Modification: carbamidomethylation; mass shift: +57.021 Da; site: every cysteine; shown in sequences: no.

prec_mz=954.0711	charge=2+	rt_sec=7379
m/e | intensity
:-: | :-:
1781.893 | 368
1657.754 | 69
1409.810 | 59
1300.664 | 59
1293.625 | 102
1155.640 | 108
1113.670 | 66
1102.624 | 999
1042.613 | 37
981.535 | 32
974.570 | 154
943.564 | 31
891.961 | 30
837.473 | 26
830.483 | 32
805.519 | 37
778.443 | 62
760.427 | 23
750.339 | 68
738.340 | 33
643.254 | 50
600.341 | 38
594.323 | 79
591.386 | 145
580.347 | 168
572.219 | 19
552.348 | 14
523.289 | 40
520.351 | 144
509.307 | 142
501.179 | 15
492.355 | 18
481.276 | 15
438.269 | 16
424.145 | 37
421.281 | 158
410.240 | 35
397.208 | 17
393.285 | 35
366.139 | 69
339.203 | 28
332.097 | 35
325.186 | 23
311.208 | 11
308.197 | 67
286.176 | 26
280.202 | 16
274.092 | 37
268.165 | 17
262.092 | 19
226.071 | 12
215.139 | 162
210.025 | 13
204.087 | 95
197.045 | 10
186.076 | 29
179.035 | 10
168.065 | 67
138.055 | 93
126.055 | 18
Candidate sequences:
* APAVAVAPTPVQPPIIVAPV	99%
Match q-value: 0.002; Source protein: Ribosome-binding protein 1 (RRBP1, Q9P2E9); Protein positions: 102-121; Species: Homo sapiens; Precursor neutral mass: 1906.128 Da; Peptide ends: one end was not made by the enzyme; Order not fixed by the main ion series: A1-V4, P8-T9, P10-V11, P13-I15, I16-V17, P19-V20
Explained peaks:
215.14: y2
286.18: y3
805.52: y8
339.20: b4
410.24: b5
509.31: b6
580.35: b7
778.44: b9
974.57: b11
1102.62: b12
1409.81: b15
268.17: y3-H2O
760.43: b9-H2O
311.21: a4
552.35: a7
308.20: internal PPI
325.19: internal PVQ
421.28: internal PPII
438.27: internal PAVAV
520.35: internal PPIIV
523.29: internal PTPVQ
591.39: internal PPIIVA

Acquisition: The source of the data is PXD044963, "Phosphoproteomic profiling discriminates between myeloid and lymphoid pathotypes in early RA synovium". The sample was sourced from Homo sapiens. Recorded for this sample: material: synovial tissue biopsy; clinical group: rheumatoid arthritis, lymphoid pathotype; treatment: none (treatment-naive); extract: total proteome. The protease here was trypsin. Source instrument: Q Exactive.